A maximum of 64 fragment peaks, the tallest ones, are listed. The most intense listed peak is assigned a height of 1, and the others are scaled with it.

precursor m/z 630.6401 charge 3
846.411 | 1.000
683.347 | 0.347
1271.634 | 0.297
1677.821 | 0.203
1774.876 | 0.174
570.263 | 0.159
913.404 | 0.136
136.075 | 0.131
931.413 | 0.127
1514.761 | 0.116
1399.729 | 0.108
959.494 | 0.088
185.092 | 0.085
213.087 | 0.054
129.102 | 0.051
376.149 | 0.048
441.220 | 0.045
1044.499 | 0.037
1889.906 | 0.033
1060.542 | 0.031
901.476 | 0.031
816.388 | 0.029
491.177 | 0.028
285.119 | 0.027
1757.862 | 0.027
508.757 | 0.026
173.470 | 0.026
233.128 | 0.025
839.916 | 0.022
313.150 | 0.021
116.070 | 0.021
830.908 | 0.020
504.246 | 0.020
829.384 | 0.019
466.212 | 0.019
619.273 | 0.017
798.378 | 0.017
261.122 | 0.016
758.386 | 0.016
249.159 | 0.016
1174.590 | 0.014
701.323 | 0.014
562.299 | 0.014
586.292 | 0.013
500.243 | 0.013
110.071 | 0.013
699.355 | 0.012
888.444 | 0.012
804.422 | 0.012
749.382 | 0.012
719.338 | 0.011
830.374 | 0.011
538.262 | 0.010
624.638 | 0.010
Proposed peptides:
  DPYDKPNTIYIERHE [very strong, 99%]
Mods: none
Formula: C84H124N22O28
Calculated monoisotopic mass: 1888.8955 Da
Cleavages seen: 13 of 14
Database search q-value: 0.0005
Source protein: Sortilin-related receptor (SORL1, Q92673)
Measured neutral mass: 1888.898 Da
Order taken from the database: H14-E15
Identified fragments:
| m/z | ion |
|---|---|
| 110.071 | immonium H |
| 136.075 | immonium Y |
| 185.092 | a2+ |
| 213.087 | b2+ |
| 233.128 | internal PY-CO |
| 261.122 | internal PY |
| 285.119 | y2+ |
| 313.150 | internal PNT |
| 376.149 | b3+ |
| 441.220 | y3+ |
| 466.212 | b8++ |
| 491.177 | b4+ |
| 504.246 | internal PYDK |
| 562.299 | internal YIER |
| 570.263 | y4+ |
| 619.273 | b5+ |
| 624.638 | p-H2O+++ |
| 683.347 | y5+ |
| 829.384 | y6-NH3+ |
| 830.374 | b7+ |
| 830.908 | y13-NH3++ |
| 846.411 | y6+ |
| 913.404 | b8-H2O+ |
| 931.413 | b8+ |
| 959.494 | y7+ |
| 1044.499 | b9+ |
| 1060.542 | y8+ |
| 1174.590 | y9+ |
| 1271.634 | y10+ |
| 1399.729 | y11+ |
| 1514.761 | y12+ |
| 1677.821 | y13+ |
| 1757.862 | y14-NH3+ |
| 1774.876 | y14+ |
| 1889.906 | p+ |

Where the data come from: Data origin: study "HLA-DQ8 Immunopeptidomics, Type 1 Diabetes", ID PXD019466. The analysed material came from Homo sapiens. Recorded for this sample: material: B lymphoblastoid cells (EBV-transformed), HLA-DQ8 immunopurified peptides; extract: anti-HLA-DQ immunoaffinity, acid elution. No protease step here; the peptides were measured undigested. Data acquired on Orbitrap Fusion.